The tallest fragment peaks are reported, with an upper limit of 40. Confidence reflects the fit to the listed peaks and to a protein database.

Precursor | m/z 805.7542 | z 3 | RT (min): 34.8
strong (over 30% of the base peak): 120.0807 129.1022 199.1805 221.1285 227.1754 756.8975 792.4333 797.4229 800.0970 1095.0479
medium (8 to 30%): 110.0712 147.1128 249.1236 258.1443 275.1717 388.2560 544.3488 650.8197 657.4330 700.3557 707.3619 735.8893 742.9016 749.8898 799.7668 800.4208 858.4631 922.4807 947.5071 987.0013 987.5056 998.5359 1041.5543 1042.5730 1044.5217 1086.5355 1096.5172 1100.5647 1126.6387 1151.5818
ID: ILTDEEIERQFGPDDLGVIQK
Confidence in the match: confident
Modifications: none | Chemical formula: C106H171N27O37 | Precursor error: +3.2 ppm | Explained intensity: 50% | Bond coverage: 11 of 20 | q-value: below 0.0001 | Source protein: phosphoglycolate phosphatase (Amuc_0718, B2UQ20) | Position in protein: 35-55 | Observed mass: 2414.241 Da | Residues the ladder does not order: E6-F11, G12-D15, G17-V18
Assigned peaks: 147.1128 [y1 +K], 275.1717 [y2 +Q], 388.2560 [y3 +I], 544.3488 [y5 +GV], 657.4330 [y6 +L], 1041.5543 [y10], 922.4807 [y16²⁺], 987.0013 [y17²⁺ +E], 1044.5217 [y18²⁺ +D], 1095.0479 [y19²⁺ +T], 1151.5818 [y20²⁺ +L], 227.1754 [b2 +IL], 129.1022 [y1-H2O], 258.1443 [y2-NH3], 1086.5355 [y19-NH3²⁺], 199.1805 [a2], 120.0807 [imm. F], 987.5056 [y17²⁺+i]

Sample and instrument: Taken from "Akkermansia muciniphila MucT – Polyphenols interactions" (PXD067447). Sample origin: Akkermansia muciniphila ATCC BAA-835. Sample conditions: strain: MucT (ATCC BAA-835); material: cells; medium: basal medium; treatment: vehicle control; time: 21 h. Protein cleavage by trypsin. Spectra from Orbitrap Exploris 480, fragmentation method HCD.